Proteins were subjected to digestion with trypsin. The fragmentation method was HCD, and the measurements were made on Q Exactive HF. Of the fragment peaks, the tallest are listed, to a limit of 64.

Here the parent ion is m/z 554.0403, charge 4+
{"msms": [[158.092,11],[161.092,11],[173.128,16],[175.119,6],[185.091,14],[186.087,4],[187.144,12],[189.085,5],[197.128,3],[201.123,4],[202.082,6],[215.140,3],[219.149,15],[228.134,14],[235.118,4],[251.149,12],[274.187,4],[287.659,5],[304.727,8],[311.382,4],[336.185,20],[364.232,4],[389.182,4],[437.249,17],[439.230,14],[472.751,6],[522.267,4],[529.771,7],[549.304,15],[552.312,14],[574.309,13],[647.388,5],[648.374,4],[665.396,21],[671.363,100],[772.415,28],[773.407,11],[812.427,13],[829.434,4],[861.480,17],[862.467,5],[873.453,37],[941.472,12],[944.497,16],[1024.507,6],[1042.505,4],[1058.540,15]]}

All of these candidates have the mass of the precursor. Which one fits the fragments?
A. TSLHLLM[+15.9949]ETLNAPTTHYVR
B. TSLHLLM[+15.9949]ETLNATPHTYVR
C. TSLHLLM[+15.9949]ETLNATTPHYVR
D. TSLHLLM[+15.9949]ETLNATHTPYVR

C (TSLHLLM[+15.9949]ETLNATTPHYVR).

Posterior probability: 99%
Fragment ions:
y_5	671.363
y_7	873.453
y_6	772.415
b_6	665.396
y_5++	336.185
y_3	437.249
int(SL-CO)	173.128
y_8	944.497
y_9	1058.540
b_5	552.312
int(LN)	228.134
b_4	439.230
b_7	812.427
y_4	574.309
int(TL-CO)	187.144
b_8	941.472
int(LH)	251.149
y_1-NH3	158.092
a_2	161.092
y_9++	529.771
y_8++	472.751
b_9-H2O	1024.507
y_1	175.119
y_4++	287.659
b_6-H2O	647.388
b_2	189.085
y_2	274.187
b_9	1042.505
int(SL)	201.123
int(PH)	235.118
int(LHL)	364.232
int(NA)	186.087
int(TL-H2O)	197.128
int(TL)	215.140